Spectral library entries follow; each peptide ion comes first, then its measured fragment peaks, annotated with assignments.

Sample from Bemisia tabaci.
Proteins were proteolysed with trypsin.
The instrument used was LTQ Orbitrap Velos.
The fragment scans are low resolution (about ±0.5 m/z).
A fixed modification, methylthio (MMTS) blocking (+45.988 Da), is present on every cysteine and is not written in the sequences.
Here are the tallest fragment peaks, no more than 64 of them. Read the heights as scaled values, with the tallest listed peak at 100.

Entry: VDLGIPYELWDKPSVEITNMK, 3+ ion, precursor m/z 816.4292
385.51  1.0
399.49  1.6
470.42  1.8
498.33  5.5 b5
650.51  1.3
651.15  1.4
709.87  5.5
716.67  1.1
724.60  3.2 y12 2+
745.17  7.1 y19 3+
758.28  1.7
759.28  1.7
780.07  1.0
781.13  1.1
783.21  1.9
784.65  1.3
794.40  1.1
798.26  2.6 b14-H2O 2+
799.02  1.3
804.23  1.8
806.80  4.7
807.64  1.9
858.60  2.5
863.06  1.3
923.06  1.9
926.58  2.0
936.95  1.5
950.13  1.8
975.55  100.0 y16 2+
976.48  1.5
988.44  1.6
1000.46  1.2
1001.45  1.1
1018.42  1.2
1026.57  1.7
1028.51  1.2
1032.09  5.7 y17 2+
1036.24  1.2
1037.08  2.4
1060.56  10.9 y18 2+
1086.02  1.6
1087.25  1.2
1117.01  9.5 y19 2+
1126.51  1.0
1174.38  1.2
ID confidence: 90%

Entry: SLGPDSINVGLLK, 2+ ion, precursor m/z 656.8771
201.07  1.2
260.37  1.4
270.22  1.6
373.60  1.6
430.50  7.0
452.36  1.3
470.37  2.9 b5
519.57  1.7
521.09  1.7
528.37  27.4 y10 2+
529.37  2.8
539.25  2.8 b6-H2O
547.94  7.0 y11-H2O 2+
556.88  100.0 y11 2+
557.93  1.4
559.12  1.3
586.40  1.1
607.47  1.6
613.45  2.4 y12 2+
616.39  2.5
618.22  1.1
620.42  1.1
626.25  1.1
630.08  3.3
631.09  1.6
632.00  1.8
632.82  1.4
634.31  1.9
635.57  2.2
638.30  3.7
639.22  5.6
642.15  1.7
643.38  10.6 y6
644.54  4.2 y6 isotope
645.48  1.7
647.92  16.8 precursor-H2O 2+
666.35  1.1
670.34  1.4
717.58  1.1
728.63  1.4
744.41  1.2
756.42  6.6
757.49  1.4
784.31  2.2 b8
799.17  1.3
810.47  1.5
825.41  1.1
843.46  7.5 y8
844.47  2.3 y8 isotope
853.46  1.3
865.36  2.1 b9-H2O
881.96  4.5
883.51  3.3 b9
884.55  1.7 b9 isotope
958.44  2.5 y9
966.36  1.5
1035.26  1.6
1036.33  1.1
1053.39  1.8
1055.43  5.2 y10
1056.52  1.6 y10 isotope
1112.44  12.2 y11
1113.42  4.3 y11 isotope
1166.52  1.4
ID confidence: 99%

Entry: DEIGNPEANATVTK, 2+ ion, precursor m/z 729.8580
245.05  5.6 b2
248.26  3.0 y2
285.21  2.5
297.24  1.8
347.53  1.5
358.39  4.5
381.38  1.4
399.34  2.0
415.41  2.0
448.38  4.8 y4
466.02  10.4 y9 2+
484.27  3.3
494.25  3.1
501.28  1.4
511.25  4.8 b5-H2O
512.16  8.1 b5-NH3
519.22  3.5 y5
522.78  2.0
529.13  16.1 b5
530.16  1.9 b5 isotope
599.53  2.0
607.86  32.3 y12 2+
621.74  1.3
626.32  1.4
633.32  7.7 y6
634.37  1.9 y6 isotope
656.84  2.0
670.96  1.7
684.74  2.0
686.41  1.7
690.76  2.9
696.57  2.3
703.52  1.8
704.36  6.1 y7
705.33  3.6 y7 isotope
711.43  4.5
712.42  9.7
713.41  1.8
720.83  6.9 precursor-H2O 2+
721.45  6.3
755.27  1.7 b7
809.28  3.7 b8-NH3
826.36  2.6 b8
830.72  1.5
833.36  3.2 y8
882.97  1.8
912.35  1.5
913.37  2.4 y9-NH3
930.40  100.0 y9
931.38  35.8 y9 isotope
932.25  1.9
940.32  1.3 b9
1011.26  2.1 b10
1012.46  1.3 b10 isotope
1044.38  9.5 y10
1045.46  3.7 y10 isotope
1101.44  22.3 y11
1102.48  8.2 y11 isotope
1112.41  1.8 b11
1176.33  1.9
1194.41  2.0
1211.39  3.1 b12
1212.40  2.0 b12 isotope
1312.42  1.3
ID confidence: 99%

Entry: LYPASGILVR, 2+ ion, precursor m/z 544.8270
249.23  9.4 a2
277.27  8.2 b2
387.52  1.2
398.03  3.0
407.01  100.0 y8 2+
488.36  1.2
532.27  1.9 b5
535.67  2.1 precursor-H2O 2+
557.33  2.2 y5
616.14  1.2
644.41  2.4 y6
702.48  1.2 b7
703.62  1.6
730.48  1.4
763.40  1.3
812.46  40.8 y8
813.45  7.4 y8 isotope
ID confidence: 99%

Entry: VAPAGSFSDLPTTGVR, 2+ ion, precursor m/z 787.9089
388.47  1.5
612.33  1.1
630.33  14.3 y6 or b7
631.40  3.8
662.25  1.2
694.04  8.4 y14-H2O 2+
703.02  100.0 y14 2+
703.84  1.4
738.53  3.3 y15 2+
743.39  4.0 y7
744.41  1.3 y7 isotope
745.46  1.3
769.67  1.7
770.40  1.7
778.61  1.8
832.29  1.9 b9
858.36  2.4 y8
927.36  2.0
945.37  12.6 y9 or b10
946.42  4.4
1092.40  3.4 y10
1093.36  1.5 y10 isotope
1179.42  2.0
1236.48  2.4 y12
1237.41  1.5 y12 isotope
ID confidence: 99%

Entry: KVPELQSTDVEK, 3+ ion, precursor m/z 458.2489
228.28  2.1 b2
284.40  1.5
334.60  1.3
339.77  4.8
348.55  17.0 b6 2+
358.96  2.6
359.73  1.5
374.06  3.4
391.98  1.5
395.00  3.3
404.00  4.5 y7 2+
436.50  1.3
437.52  2.2
440.79  6.9
442.60  2.0
446.65  100.0
449.65  1.4
451.53  2.6
468.33  1.5
490.17  1.2
490.98  1.2
528.56  1.1
540.41  1.7
549.18  7.1
564.34  9.6 y10-H2O 2+
567.28  6.1 b5
573.31  4.5
579.01  1.0
584.17  1.4
591.29  4.0 y5
592.27  1.2 y5 isotope
613.72  2.7
614.33  1.9
627.25  2.9
678.27  15.9 y6
679.34  2.6 y6 isotope
695.47  1.4
771.24  1.1
788.35  1.5
789.36  1.2
806.33  1.2
ID confidence: 99%